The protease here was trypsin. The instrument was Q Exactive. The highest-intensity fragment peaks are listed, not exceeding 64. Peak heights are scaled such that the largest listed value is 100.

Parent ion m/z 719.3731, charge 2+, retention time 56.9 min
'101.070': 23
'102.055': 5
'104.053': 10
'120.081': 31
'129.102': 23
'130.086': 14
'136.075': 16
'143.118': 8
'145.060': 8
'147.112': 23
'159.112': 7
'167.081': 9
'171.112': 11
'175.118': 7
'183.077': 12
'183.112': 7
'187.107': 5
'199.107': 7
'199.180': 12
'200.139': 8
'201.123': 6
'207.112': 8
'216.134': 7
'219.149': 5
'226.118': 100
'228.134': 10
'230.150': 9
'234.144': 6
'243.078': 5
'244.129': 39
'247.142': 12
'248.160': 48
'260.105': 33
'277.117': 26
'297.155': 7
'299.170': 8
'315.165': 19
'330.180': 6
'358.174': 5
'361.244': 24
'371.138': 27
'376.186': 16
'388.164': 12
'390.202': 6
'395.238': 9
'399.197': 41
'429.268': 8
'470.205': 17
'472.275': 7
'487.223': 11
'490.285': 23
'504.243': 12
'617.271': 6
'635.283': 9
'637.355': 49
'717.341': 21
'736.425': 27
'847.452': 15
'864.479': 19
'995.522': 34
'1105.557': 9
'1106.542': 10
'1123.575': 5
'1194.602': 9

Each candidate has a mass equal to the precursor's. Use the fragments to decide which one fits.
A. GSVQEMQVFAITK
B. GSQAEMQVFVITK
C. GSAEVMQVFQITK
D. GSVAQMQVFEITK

GSVAQMQVFEITK, candidate D.

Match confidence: high, 99%
Fragment ions: immonium Q (101.070), immonium E (102.055), immonium M (104.053), immonium F (120.081), y1-H2O (129.102), y1-NH3 (130.086), internal VA-CO (143.118), b2 (145.060), y1 (147.112), internal SV-CO (159.112), internal VA (171.112), internal SV (187.107), internal QV-CO (200.139), a3 (216.134), internal VF-CO (219.149), b3-H2O (226.118), internal QV (228.134), y2-H2O (230.150), b3 (244.129), internal VF (247.142), y2 (248.160), internal QM (260.105), internal FE (277.117), b4-H2O (297.155), internal VAQ (299.170), b4 (315.165), internal VFE-H2O (358.174), y3 (361.244), internal VFE (376.186), internal QMQ (388.164), internal FEI (390.202), y4-H2O (472.275), y4 (490.285), internal QVFE (504.243), y5 (637.355), y6 (736.425), y7-NH3 (847.452), y7 (864.479), y8 (995.522), y9-H2O (1105.557), y9-NH3 (1106.542), y9 (1123.575), y10 (1194.602)